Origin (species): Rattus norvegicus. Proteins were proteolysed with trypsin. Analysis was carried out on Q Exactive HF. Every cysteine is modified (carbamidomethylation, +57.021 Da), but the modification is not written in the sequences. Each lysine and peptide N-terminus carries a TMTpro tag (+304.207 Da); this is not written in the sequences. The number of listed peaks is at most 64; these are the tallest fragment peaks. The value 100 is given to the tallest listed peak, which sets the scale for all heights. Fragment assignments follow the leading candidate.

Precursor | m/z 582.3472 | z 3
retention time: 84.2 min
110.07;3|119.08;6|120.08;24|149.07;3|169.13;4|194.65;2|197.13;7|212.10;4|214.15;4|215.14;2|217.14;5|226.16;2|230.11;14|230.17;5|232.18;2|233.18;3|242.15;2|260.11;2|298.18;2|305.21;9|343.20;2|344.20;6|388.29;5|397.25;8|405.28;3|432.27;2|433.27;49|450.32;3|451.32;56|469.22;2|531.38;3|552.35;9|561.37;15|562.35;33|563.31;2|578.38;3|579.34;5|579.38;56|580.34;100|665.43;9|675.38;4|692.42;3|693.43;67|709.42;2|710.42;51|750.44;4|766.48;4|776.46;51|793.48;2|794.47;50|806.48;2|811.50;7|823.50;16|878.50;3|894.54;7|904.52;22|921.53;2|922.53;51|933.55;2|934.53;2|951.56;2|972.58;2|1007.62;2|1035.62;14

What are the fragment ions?
120.08 is immonium F | 197.13 is internal LT-H2O | 212.10 is internal TQ-H2O | 214.15 is internal QL-CO | 215.14 is internal LT | 226.16 is y1++ | 230.11 is internal TQ | 242.15 is internal QL | 260.11 is internal MQ | 305.21 is cleaved tag | 343.20 is internal LTQ | 405.28 is a1 | 433.27 is b1 | 451.32 is y1 | 552.35 is a2 | 561.37 is y2-H2O | 562.35 is y2-NH3 | 563.31 is b2-NH3 | 579.38 is y2 | 580.34 is b2 | 665.43 is a3 | 693.43 is b3 | 710.42 is y3 | 766.48 is a4 | 776.46 is b4-H2O | 794.47 is b4 | 806.48 is y4-NH3 | 823.50 is y4 | 894.54 is a5 | 904.52 is b5-H2O | 922.53 is b5 | 934.53 is y5-NH3 | 951.56 is y5 | 1007.62 is a6 | 1035.62 is b6

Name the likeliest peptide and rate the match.
QFLTQLMQK - 0.99

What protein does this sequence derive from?
Splicing factor 3A subunit 1 (Sf3a1, D3ZQM0), residues 180 to 188.